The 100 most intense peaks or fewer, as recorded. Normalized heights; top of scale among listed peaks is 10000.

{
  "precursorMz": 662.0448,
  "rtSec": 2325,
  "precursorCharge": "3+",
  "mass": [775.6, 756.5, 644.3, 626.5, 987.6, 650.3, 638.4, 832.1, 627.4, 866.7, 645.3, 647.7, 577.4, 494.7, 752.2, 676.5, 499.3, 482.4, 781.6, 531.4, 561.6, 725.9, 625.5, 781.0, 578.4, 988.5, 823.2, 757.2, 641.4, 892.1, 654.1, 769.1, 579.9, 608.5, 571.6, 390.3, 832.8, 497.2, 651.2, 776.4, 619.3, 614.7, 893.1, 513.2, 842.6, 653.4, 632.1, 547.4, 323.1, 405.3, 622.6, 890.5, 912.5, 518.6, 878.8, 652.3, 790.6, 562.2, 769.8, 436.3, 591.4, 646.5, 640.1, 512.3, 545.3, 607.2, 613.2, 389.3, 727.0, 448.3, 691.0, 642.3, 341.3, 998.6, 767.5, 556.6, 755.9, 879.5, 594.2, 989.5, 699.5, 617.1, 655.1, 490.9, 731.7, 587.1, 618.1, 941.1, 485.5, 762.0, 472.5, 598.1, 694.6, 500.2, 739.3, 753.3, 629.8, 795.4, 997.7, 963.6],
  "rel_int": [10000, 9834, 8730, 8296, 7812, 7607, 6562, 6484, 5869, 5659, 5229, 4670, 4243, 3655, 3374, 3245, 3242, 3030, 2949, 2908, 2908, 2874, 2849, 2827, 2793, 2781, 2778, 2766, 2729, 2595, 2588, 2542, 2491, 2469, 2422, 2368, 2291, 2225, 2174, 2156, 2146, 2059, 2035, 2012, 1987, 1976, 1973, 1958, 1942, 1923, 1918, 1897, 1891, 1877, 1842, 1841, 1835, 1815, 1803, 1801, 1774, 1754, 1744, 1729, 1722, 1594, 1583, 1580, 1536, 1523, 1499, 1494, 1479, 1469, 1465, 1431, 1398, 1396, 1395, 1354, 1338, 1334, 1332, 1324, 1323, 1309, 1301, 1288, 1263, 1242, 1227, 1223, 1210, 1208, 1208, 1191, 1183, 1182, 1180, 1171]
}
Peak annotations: y4 = 448.3, y5 +E = 577.4, y6 +V = 676.5, y8 +TL = 890.5, y9 +P = 987.6, y9(2+) = 494.7, b4 = 485.5, b9 = 997.7, b9(2+) = 499.3, b14(2+) = 769.1, y9 13C = 988.5
Shortlist:
1. TRKVPQVSTPTLVEVSRS - very strong
Modified residues: none
Calculated monoisotopic mass: 1983.1113 Da
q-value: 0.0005
Organism: Bos taurus
Specificity: one end was not made by the enzyme
Residues whose order the peaks leave open: T1-V4, P5-T9, T11-L12, V15-S18

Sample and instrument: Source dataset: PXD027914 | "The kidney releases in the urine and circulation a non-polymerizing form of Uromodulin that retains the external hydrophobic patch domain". The sample under study is from Homo sapiens. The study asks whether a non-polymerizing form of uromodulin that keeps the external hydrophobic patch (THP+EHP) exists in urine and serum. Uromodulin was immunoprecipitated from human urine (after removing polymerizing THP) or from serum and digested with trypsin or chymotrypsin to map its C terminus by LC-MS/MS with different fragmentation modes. Recorded for this sample: method: Orbitrap Fusion Lumos, chymotrypsin digest, CID. Enzymatic digestion was performed using chymotrypsin. These are CID spectra. Low-resolution MS/MS; allow 0.5 m/z on fragment masses.